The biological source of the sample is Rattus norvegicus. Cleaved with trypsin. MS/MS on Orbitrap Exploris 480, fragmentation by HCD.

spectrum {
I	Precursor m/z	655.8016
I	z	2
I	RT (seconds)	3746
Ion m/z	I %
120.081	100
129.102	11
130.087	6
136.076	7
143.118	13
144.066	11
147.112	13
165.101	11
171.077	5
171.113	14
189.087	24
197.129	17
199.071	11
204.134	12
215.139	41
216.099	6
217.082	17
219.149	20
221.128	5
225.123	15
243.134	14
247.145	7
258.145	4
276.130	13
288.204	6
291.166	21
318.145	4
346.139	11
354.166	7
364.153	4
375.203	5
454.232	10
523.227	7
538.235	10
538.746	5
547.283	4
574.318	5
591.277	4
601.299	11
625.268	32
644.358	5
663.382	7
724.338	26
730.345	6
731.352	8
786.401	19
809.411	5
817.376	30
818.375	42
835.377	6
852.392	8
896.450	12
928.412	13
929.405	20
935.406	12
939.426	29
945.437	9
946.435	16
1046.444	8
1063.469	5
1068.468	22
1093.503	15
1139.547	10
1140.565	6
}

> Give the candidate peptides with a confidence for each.
- ELESQVSC(+45.99)LEK, 99%

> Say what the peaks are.
215.139: a2, 625.268: y5, 939.426: y8, 724.338: y6, 1068.468: y9, 225.123: b2-H2O, 243.134: b2, 147.112: y1, 129.102: y1-H2O, 538.235: y4, 852.392: y7, 354.166: b3-H2O, 130.087: y1-NH3, 591.277: y10(2+), 258.145: y2-H2O

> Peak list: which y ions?
y1, y4, y5, y6, y7, y8, y9 and y10.

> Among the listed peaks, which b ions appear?
b2.

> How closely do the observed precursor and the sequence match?
Taking 655.8020 as the calculated m/z, the error equals -0.6 ppm.

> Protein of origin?
Ribosome-binding protein 1 (Rrbp1, F1M853), residues 1038 to 1048.